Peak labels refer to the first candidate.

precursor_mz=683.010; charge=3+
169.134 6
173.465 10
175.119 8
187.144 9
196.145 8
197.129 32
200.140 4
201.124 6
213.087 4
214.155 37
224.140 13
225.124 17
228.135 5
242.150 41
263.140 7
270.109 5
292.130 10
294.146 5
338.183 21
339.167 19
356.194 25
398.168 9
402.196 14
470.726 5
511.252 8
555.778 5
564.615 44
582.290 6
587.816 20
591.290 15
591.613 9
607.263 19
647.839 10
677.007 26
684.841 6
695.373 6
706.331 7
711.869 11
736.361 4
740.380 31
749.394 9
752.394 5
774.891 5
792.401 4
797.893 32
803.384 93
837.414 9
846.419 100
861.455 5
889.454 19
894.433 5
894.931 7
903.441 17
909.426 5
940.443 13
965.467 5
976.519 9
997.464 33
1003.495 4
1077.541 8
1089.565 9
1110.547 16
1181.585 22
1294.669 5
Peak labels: 175.119 is y1, 242.150 is internal-GAI, 402.196 is y8^2, 470.726 is y9^2, 555.778 is y11^2, 582.290 is y12-H2O^2, 607.263 is y6, 647.839 is y13^2, 677.007 is precursor-H2O^3, 706.331 is y7, 711.869 is y15^2, 740.380 is y16^2, 803.384 is y8, 940.443 is y9, 997.464 is y10, 1110.547 is y11, 1181.585 is y12, 1294.669 is y13
Likeliest peptide: AVNPWGGAIALGHPVGC[Carbamidomethyl]SGAR, fairly high, 90%
Modified residues: carbamidomethylation on C17
Elemental formula: C89H139N29O25S
Explained intensity: 37%
Bond coverage: 11 of 20
Observed mass: 2046.008 Da

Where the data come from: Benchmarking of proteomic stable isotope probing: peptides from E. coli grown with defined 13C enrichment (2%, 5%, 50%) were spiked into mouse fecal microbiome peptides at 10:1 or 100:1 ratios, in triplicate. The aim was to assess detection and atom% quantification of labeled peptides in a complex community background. Recorded for this sample: organism: mouse gut microbiome with Escherichia coli spike-in; material: feces peptides spiked with E. coli peptides; treatment: 13C-labeled E. coli peptide spike-in; dose: 2 atom% 13C. Proteolysis was carried out with trypsin. Instrument used: Orbitrap Fusion. Fragmentation used: HCD.